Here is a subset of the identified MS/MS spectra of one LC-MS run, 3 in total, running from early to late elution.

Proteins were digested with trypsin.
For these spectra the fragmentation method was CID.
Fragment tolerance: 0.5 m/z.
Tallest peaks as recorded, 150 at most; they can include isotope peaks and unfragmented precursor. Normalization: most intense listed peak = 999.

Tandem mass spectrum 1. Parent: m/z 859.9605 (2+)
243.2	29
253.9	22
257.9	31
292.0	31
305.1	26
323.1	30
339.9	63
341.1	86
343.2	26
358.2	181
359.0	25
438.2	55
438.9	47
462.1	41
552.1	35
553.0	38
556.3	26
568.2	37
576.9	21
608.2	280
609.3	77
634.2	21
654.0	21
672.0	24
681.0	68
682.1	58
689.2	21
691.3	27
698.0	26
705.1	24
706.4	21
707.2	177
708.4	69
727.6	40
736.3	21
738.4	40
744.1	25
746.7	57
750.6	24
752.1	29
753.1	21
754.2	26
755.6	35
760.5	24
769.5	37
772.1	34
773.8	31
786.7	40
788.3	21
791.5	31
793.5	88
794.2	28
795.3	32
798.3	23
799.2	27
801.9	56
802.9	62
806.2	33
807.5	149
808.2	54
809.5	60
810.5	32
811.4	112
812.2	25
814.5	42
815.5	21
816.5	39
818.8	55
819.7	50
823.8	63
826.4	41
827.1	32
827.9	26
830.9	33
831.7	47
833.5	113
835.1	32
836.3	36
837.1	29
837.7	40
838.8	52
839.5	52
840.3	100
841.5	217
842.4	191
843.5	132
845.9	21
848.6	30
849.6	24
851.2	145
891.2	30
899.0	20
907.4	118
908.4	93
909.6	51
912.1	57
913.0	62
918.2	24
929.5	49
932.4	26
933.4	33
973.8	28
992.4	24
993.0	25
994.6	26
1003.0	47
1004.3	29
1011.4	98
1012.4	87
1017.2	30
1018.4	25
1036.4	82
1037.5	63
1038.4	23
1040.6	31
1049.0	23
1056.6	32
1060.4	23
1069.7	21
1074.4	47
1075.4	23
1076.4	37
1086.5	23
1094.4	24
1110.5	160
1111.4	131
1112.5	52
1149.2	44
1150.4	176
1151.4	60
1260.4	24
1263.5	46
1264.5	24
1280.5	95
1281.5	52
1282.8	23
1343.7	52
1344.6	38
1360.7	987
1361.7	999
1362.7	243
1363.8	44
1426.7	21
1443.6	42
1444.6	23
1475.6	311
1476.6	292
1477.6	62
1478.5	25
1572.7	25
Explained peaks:
341.1 → b3-NH3
358.2 → b3
359.0 → b3 13C
568.2 → b5
608.2 → y5
609.3 → y5 13C
707.2 → y6
708.4 → y6 13C
811.4 → b7
812.2 → b7 13C
907.4 → y8
1011.4 → b9
1036.4 → y9
1037.5 → y9 13C
1110.5 → b10
1111.4 → b10 13C
1150.4 → y10
1151.4 → y10 13C
1280.5 → b12
1281.5 → b12 13C
1360.7 → y12
1361.7 → y12 13C
1426.7 → b13-NH3
1443.6 → b13
1444.6 → b13 13C
1475.6 → y13
1476.6 → y13 13C
Likeliest peptide: NKDPLNETVVGLYQK via the M+1 peak
ID confidence: high, 90%
Other contenders: none found
Measured neutral mass: 1717.906 Da (M+1 peak)

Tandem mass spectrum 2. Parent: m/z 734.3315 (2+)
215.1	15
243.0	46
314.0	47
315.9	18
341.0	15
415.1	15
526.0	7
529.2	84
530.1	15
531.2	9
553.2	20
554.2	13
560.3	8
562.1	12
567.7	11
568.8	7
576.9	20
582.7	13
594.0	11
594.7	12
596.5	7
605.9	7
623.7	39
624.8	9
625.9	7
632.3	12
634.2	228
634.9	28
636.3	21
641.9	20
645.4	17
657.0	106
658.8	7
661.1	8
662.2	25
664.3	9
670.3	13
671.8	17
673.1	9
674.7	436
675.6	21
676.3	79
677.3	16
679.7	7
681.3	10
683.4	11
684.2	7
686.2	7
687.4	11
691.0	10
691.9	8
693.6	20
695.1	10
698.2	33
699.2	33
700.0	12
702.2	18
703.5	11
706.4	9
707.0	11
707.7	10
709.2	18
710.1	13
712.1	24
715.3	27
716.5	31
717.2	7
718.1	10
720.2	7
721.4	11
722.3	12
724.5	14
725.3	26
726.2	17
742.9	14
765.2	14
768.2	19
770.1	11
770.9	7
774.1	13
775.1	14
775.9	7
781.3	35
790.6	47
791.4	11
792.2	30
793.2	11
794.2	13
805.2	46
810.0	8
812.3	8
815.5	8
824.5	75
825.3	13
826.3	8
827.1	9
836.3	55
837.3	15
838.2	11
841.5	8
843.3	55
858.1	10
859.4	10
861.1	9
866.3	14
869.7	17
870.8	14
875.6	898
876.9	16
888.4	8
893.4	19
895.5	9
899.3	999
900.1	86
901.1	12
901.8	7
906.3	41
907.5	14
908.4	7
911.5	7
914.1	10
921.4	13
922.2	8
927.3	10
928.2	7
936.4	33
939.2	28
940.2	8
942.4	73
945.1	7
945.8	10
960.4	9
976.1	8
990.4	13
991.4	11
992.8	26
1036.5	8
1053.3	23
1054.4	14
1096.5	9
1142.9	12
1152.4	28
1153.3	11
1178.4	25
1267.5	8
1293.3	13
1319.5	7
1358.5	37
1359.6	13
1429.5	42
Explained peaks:
529.2 → y4
530.1 → y4 13C
676.3 → y5
677.3 → y5 13C
725.3 → precursor-H2O^2+
792.2 → b6
793.2 → b6 13C
805.2 → y6
906.3 → y7
907.5 → y7 13C
939.2 → b7
940.2 → b7 13C
1053.3 → y8
1054.4 → y8 13C
1152.4 → y9
1153.3 → y9 13C
Likeliest peptide: WEVM[+15.9949]TEFPQER
ID confidence: high, 90%
Other contenders: none found
Mass error: -1.1 ppm; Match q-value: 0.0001; Measured neutral mass: 1466.648 Da

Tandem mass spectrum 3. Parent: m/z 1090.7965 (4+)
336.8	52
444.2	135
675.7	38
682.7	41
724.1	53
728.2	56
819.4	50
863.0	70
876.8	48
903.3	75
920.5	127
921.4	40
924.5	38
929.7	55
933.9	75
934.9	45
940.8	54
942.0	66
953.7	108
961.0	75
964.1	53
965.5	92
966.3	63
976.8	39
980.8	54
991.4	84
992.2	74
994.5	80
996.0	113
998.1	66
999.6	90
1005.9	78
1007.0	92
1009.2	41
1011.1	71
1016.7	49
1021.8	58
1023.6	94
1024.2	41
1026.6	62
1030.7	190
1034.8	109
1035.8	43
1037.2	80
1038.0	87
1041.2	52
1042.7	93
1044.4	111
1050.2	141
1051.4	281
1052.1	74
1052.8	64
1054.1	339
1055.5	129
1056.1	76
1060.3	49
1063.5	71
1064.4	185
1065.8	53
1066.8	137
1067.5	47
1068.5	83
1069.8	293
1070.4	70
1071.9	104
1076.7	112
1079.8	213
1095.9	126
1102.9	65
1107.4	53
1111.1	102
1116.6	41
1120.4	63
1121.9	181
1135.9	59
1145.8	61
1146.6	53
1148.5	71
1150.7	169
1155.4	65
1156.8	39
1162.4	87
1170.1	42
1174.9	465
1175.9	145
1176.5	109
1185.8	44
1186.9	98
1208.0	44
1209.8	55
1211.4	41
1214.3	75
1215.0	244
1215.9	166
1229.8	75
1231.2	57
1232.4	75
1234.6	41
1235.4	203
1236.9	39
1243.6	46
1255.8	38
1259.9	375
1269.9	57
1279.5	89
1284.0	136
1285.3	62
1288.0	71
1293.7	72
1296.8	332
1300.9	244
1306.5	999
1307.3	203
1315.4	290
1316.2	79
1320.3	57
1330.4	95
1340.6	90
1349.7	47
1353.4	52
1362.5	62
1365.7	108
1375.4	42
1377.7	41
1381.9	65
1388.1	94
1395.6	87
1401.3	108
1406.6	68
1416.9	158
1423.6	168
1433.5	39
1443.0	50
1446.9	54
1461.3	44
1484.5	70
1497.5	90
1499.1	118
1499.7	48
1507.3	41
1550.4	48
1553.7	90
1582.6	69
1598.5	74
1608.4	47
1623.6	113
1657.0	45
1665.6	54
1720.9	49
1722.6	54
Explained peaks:
444.2 → b4
819.4 → b7
920.5 → y7 or b8
1116.6 → y9
1174.9 → y22^2+
1306.5 → y36^3+
1446.9 → y13
1608.4 → y30^2+
1657.0 → y31^2+
Likeliest peptide: [+42.0106]-TTQAPMFTQPLQSVVVLEGSTATFEAHVSGSPVPEVSWFR
ID confidence: high, 90%
Other contenders: none found
Mass error: +1.1 ppm; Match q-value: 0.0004; Measured neutral mass: 4359.157 Da